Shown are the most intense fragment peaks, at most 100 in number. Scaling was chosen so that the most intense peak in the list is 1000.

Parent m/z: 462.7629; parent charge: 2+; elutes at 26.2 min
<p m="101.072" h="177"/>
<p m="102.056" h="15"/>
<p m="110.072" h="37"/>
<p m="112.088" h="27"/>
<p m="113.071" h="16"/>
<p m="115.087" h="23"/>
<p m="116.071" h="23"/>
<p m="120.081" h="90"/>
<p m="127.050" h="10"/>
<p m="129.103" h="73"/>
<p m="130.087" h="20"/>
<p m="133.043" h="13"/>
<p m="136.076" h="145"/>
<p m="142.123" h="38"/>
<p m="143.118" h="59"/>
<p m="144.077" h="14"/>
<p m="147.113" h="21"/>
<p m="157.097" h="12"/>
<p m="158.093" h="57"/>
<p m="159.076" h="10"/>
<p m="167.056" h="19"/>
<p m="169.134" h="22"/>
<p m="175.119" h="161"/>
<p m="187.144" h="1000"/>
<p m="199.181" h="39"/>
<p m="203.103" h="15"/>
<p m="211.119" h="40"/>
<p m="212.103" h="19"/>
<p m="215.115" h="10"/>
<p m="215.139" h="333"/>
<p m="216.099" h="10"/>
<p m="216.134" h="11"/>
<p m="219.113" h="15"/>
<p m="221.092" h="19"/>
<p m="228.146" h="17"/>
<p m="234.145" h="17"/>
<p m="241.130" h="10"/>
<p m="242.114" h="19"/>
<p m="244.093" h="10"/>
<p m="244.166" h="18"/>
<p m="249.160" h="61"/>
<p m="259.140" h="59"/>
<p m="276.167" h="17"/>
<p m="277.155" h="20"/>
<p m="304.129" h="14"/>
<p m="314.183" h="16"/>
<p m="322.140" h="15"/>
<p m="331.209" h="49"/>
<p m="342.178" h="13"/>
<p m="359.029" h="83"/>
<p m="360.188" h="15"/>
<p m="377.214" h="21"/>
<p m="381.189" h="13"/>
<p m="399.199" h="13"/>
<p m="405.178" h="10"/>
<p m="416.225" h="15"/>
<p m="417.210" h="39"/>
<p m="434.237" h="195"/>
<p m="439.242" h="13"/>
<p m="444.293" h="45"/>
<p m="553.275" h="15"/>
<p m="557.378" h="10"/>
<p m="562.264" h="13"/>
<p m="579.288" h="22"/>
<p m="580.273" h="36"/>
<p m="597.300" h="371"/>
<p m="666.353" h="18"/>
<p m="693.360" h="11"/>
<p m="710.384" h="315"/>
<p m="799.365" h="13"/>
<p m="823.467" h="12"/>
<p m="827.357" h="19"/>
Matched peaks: y6 597.300 | y7 710.384 | y8 823.467 | b2 215.139 | y6-H2O 579.288 | a2 187.144 | E immonium 102.056 | H immonium 110.072
Best hit: TLLEAGHIA
Confidence in the match: tentative
Other contenders: none
Observed mass: 923.511 Da

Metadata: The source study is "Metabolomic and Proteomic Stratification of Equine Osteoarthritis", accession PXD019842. Taxonomy: Equus caballus. Conditions of this sample: material: synovial fluid; extract: native (no depletion). The protein sample was treated with trypsin for digestion. These spectra were measured on Q Exactive.